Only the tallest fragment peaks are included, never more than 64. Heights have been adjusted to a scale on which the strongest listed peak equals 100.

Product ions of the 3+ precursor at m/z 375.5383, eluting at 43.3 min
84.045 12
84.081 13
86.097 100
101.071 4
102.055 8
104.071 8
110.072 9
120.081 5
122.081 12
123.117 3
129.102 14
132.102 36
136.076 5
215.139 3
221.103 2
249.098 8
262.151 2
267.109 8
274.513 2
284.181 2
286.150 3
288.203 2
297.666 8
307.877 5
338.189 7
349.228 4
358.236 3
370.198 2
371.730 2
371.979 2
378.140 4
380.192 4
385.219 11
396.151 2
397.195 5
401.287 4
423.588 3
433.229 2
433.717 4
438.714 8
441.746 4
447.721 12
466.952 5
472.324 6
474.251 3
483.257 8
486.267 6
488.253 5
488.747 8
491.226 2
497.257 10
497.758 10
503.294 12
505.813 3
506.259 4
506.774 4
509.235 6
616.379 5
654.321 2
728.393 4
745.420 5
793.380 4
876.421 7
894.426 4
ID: LEHELQSRL
Confidence in the match: 90%
Runners-up: nothing close
Modifications: none | Precursor error: -4.9 ppm | Intensity explained: 59% | Organism: Homo sapiens | Observed mass: 1123.593 Da | Order not fixed by the main ion series: Q6-S7
Annotated peaks: 84.045: immonium E-H2O | 86.097: immonium L/I | 101.071: immonium Q | 102.055: immonium E | 110.072: immonium H | 132.102: y1 | 215.139: a2 | 249.098: internal EH-H2O | 267.109: internal EH | 288.203: y2 | 378.140: internal EHE-H2O | 380.192: b3 | 396.151: internal EHE | 433.229: y7-NH3++ | 441.746: y7++ | 486.267: y4-NH3 | 488.253: b8-H2O++ | 488.747: b8-NH3++ | 491.226: b4-H2O | 497.257: b8++ | 497.758: b8++ isotope | 503.294: y4 | 506.259: y8++ | 509.235: b4 | 616.379: y5 | 728.393: y6-NH3 | 745.420: y6

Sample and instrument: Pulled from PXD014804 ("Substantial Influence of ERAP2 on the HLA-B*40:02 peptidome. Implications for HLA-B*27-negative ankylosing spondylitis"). Source organism: Homo sapiens. Sample conditions: strain: HMy2.C1R transfected with HLA-B*40:02; material: B lymphoblastoid cells; extract: HLA class I-bound peptides (W6/32 immunoaffinity, acid elution). Undigested sample; no protease applied. MS instrument: Q Exactive | fragmentation: HCD.